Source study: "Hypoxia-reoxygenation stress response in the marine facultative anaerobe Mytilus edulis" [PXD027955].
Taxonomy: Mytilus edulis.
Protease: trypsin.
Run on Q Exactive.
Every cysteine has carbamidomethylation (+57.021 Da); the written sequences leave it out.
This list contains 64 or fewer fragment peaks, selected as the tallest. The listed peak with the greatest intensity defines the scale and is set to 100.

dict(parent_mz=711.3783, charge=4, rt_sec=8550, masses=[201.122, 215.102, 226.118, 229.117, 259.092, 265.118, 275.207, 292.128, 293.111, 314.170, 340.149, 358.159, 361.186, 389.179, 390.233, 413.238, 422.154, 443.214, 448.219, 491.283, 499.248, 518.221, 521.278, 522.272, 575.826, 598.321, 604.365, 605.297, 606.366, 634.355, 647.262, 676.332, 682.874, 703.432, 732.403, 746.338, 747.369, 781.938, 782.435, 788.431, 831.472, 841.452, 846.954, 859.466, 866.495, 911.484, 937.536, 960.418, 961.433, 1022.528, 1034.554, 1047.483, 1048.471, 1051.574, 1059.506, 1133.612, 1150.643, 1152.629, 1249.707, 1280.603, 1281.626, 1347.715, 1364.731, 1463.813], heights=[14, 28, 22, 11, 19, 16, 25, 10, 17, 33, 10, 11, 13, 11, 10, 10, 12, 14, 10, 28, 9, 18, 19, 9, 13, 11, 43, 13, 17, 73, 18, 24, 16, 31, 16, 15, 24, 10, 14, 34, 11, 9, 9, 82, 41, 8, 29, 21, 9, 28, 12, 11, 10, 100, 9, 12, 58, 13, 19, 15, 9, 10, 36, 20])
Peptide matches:
  KTGAYLPGAYEEVVDVVNAYVLTDKK - very strong, 99%
Modified residues: none
Calculated mass: 2841.4800 Da
Precursor error: +1.4 ppm
Share of listed intensity explained: 81%
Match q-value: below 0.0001
Observed mass: 2841.484 Da
Residues the ladder does not order: K1-L6, P7-G8
Identified fragments:
  201.122 internal EV-CO
  215.102 internal VD
  226.118 internal PGA
  229.117 internal EV
  259.092 internal EE
  265.118 internal YE-CO
  275.207 y2+
  292.128 internal GAY
  293.111 internal YE
  314.170 internal VVD
  340.149 internal EEV-H2O
  358.159 internal EEV
  389.179 internal PGAY
  390.233 y3+
  413.238 internal VVDV
  422.154 internal YEE
  443.214 internal EVVD
  448.219 internal VNAY
  491.283 y4+
  518.221 internal PGAYE
  575.826 y10++
  604.365 y5+
  634.355 b6+
  647.262 internal PGAYEE
  682.874 y12++
  703.432 y6+
  732.403 y13++
  781.938 y14++
  782.435 y14++ 13C
  788.431 b8+
  831.472 a9+
  841.452 b9-H2O+
  859.466 b9+
  866.495 y7+
  937.536 y8+
  1022.528 b10+
  1034.554 y9-NH3+
  1051.574 y9+
  1133.612 y10-NH3+
  1150.643 y10+
  1249.707 y11+
  1280.603 b12+
  1347.715 y12-NH3+
  1364.731 y12+
  1463.813 y13+